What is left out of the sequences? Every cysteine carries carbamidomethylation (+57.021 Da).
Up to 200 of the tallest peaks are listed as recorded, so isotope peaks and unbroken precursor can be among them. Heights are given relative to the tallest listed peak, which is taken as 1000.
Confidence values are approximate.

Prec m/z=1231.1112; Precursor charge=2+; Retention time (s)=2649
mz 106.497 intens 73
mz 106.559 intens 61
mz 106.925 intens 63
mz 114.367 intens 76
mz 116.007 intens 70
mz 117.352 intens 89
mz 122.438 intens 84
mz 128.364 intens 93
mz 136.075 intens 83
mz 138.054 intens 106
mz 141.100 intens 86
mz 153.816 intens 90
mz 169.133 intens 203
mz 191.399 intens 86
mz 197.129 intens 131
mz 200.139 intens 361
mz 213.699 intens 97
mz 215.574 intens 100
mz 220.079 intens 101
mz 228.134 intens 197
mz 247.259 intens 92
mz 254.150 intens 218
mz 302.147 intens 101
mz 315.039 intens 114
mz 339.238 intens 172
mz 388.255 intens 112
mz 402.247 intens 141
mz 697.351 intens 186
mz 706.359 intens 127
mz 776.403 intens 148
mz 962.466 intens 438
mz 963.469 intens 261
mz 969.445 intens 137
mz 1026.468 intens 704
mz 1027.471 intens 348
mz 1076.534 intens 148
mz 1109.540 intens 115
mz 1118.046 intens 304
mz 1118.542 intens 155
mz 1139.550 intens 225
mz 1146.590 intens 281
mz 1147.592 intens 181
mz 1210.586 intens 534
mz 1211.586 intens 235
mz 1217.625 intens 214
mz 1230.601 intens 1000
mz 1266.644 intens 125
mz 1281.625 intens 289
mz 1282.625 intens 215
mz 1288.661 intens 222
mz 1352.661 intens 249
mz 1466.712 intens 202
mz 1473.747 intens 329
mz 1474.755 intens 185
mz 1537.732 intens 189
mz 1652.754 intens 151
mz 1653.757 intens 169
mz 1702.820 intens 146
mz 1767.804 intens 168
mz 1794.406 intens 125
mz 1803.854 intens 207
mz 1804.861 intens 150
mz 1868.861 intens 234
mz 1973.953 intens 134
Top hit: NIPVGLTNDANAAAIGEM(+15.99)QYGVAR (confidence 90%)
PTMs: oxidation on M18
Calculated monoisotopic mass: 2460.2067 Da
Intensity explained: 61%
Cleavages seen: 11 of 23
Source protein: Glucokinase (CTM62_00210, A0A2D3L8G6)
Residues: 111-134
Organism: Prevotella intermedia
Ions assigned: 136.075 imm(Y) | 200.139 a2+ | 228.134 b2+ | 254.150 int(PVG) | 402.247 y4+ | 776.403 y7-CH4SO+ | 962.466 y9-CH4SO+ | 963.469 y9-CH4SO+ 13C | 969.445 y8+ | 1026.468 y9+ | 1027.471 y9+ 13C | 1139.550 y10+ | 1146.590 y11-CH4SO+ | 1147.592 y11-CH4SO+ 13C | 1210.586 y11+ | 1211.586 y11+ 13C | 1217.625 y12-CH4SO+ | 1281.625 y12+ | 1282.625 y12+ 13C | 1288.661 y13-CH4SO+ | 1352.661 y13+ | 1466.712 y14+ | 1473.747 y15-CH4SO+ | 1474.755 y15-CH4SO+ 13C | 1537.732 y15+ | 1652.754 y16+ | 1653.757 y16+ 13C | 1702.820 y17-CH4SO+ | 1803.854 y18-CH4SO+ | 1804.861 y18-CH4SO+ 13C | 1973.953 y20-CH4SO+

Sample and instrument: Origin (species): Prevotella intermedia ATCC 25611 = DSM 20706. Conditions of this sample: strain: ATCC 25611. enzyme=trypsin. The mass spectrometer was Orbitrap Fusion Lumos.